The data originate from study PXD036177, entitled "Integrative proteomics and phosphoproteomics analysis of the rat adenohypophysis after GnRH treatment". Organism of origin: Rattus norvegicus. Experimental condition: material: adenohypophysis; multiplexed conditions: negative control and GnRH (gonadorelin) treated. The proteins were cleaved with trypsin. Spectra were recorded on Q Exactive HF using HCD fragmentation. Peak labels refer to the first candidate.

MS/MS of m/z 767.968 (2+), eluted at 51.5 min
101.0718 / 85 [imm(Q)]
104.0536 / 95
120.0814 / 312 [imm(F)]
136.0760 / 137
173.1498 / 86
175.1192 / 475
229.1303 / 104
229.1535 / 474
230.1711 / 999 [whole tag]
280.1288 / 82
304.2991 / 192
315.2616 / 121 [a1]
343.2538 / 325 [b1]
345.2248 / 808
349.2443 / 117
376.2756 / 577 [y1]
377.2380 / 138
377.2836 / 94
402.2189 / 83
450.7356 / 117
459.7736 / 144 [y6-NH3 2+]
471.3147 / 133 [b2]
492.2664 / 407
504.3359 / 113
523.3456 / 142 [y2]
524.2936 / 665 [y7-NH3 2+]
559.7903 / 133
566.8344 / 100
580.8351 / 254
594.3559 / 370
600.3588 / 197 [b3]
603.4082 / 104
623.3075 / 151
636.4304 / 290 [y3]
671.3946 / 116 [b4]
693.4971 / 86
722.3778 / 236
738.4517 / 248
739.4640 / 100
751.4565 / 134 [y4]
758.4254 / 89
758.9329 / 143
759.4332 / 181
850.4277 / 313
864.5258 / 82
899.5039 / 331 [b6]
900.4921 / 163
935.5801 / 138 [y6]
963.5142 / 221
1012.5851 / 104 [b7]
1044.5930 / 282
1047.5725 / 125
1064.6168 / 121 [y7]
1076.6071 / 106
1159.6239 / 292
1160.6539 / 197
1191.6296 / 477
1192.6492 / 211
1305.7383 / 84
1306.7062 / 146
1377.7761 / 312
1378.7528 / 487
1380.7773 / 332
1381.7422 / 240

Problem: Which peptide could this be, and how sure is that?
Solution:
1. [TMT6plex]-LQEALN[Deamidated]LFK[TMT6plex] (prob. 0.99)

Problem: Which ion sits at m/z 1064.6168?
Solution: m/z 1064.6168 is y7: the last 7 residues (EALNLFK), charge 1+.

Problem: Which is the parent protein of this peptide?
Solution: Guanine nucleotide-binding protein G(s) subunit alpha isoforms XLas (Gnas, Q63803), residues 1016 to 1024 (other genes whose proteins hold it: 2).

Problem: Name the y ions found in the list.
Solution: y1, y2, y3, y4, y6 and y7.